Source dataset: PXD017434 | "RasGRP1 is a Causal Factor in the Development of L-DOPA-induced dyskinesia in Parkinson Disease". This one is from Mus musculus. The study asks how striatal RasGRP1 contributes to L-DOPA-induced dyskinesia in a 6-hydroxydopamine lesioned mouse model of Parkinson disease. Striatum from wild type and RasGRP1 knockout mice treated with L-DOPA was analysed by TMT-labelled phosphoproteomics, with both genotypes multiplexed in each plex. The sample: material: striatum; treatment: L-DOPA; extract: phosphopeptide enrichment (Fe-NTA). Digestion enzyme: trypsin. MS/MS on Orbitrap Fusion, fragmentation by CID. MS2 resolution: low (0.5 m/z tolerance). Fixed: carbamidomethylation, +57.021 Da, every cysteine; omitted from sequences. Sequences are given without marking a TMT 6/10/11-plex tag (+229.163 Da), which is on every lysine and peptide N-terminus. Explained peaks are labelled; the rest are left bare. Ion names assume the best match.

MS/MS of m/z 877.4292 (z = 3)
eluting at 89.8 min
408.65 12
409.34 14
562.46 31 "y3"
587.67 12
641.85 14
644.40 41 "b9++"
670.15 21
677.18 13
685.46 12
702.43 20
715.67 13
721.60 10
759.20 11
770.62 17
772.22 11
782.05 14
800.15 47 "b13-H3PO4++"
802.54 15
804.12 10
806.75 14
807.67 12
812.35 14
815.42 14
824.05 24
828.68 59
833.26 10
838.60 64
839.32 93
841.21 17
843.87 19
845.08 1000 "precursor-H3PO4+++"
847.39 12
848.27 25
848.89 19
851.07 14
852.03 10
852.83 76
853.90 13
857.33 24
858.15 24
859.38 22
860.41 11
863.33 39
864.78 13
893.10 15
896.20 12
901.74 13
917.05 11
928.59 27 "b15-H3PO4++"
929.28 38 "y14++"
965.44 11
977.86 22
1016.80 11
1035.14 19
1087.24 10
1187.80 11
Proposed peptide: LETSLQDRDQGGS[Phospho]QEDVSK
Reliability: 0.90
Alternative assignments: none close
Mods: phosphorylation on S13; Precursor error: +0.7 ppm; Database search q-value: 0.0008; Source protein: Erythrocyte membrane protein band 4.1 like 1 (Epb41l1, E9PV14); Measured neutral mass: 2629.266 Da; Residues the ladder does not order: L1-L5, Q6-D9, Q10-D16, V17-K19